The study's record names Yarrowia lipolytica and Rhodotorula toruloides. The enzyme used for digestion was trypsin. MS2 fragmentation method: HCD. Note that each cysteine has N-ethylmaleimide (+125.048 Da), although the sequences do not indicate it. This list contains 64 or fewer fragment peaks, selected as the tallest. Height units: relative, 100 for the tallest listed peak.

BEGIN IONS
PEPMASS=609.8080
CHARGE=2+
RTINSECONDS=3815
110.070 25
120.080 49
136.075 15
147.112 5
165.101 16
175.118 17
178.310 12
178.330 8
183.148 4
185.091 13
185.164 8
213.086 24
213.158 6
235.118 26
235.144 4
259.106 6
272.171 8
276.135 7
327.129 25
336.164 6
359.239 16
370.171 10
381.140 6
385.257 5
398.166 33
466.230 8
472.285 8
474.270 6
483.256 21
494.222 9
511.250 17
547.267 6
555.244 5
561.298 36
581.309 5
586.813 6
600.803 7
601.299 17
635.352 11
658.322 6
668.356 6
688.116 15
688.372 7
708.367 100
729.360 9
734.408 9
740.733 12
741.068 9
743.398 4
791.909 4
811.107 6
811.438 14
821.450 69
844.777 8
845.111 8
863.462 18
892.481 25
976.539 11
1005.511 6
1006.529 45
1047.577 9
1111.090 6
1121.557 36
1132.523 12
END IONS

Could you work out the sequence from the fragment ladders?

For precursor m/z 609.8080 and charge 2+: neutral mass 1217.601 Da.

y-ion series, C-terminus onward, starting at 19.018 (water plus a proton):
y1 175.118: +156.100 = R
y3 359.239: +184.121 = possibly A + L/I (order not shown)
y4 474.270: +115.031 = D
y5 561.298: +87.028 = S
y6 708.367: +147.069 = F
y7 821.450: +113.083 = L/I
y8 892.481: +71.031 = A
y9 1006.529: +114.048 = N
y10 1121.557: +115.028 = D
Mass difference, last y ion to MH+: 97.05 = P

b-ion ladder, read starting at the N-terminus, from a single proton (1.007):
b2 213.086: +212.079 = possibly D + P (order not shown)
b3 327.129: +114.043 = N
b4 398.166: +71.037 = A
b5 511.250: +113.084 = L/I
b6 658.322: +147.072 = F

The steps fix PDNALFSD<184.121>R, where a mass stands for residues that they leave open. Mass does not tell L from I, so L stands for either.

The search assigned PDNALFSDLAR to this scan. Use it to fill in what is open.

LA accounts for the 184.121 gap (calc. 184.121).
Its calculated mass is 1217.604 Da, and the precursor gives 1217.601.

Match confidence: 0.99
Fragment ions: 120.080: Imm-F | 175.118: y1 | 185.091: a2 | 213.086: b2 | 327.129: b3 | 359.239: y3 | 370.171: a4 | 381.140: b4-NH3 | 398.166: b4 | 474.270: y4 | 483.256: a5 | 494.222: b5-NH3 | 511.250: b5 | 561.298: y5 | 600.803: precursor-H2O^2 | 601.299: precursor-NH3^2 | 658.322: b6 | 708.367: y6 | 821.450: y7 | 892.481: y8 | 1006.529: y9 | 1121.557: y10